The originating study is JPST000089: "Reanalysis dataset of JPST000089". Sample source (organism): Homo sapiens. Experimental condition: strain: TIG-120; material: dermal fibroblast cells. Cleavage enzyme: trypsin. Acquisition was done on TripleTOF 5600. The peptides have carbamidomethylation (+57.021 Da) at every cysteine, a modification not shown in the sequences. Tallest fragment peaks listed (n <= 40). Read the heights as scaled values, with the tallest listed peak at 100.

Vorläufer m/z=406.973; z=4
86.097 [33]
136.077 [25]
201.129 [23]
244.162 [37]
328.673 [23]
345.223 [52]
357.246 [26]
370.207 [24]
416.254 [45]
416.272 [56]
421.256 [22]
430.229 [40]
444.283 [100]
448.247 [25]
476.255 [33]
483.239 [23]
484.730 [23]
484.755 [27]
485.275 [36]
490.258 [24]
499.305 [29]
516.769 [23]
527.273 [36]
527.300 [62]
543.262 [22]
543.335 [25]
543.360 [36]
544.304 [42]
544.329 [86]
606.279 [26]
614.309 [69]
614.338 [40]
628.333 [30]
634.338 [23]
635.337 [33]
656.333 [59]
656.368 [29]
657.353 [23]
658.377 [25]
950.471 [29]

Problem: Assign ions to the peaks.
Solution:
345.22: y3 +AVR
416.25: y4 +A
544.33: y5 +Q
485.28: y9²⁺
614.31: y11²⁺ +EE
527.30: b4
656.33: b5 +E
328.67: b5²⁺
484.76: b8²⁺ +PQS
476.26: y9-H2O²⁺
950.47: b8-H2O
499.31: a4
628.33: a5
370.21: QAAV internal
86.10: immonium L/I

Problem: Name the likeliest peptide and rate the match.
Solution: LRQEEPQSLQAAVR
Assignment confidence: high
Also possible: nothing close

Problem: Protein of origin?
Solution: Protein PML (PML, P29590), residues 359 to 372.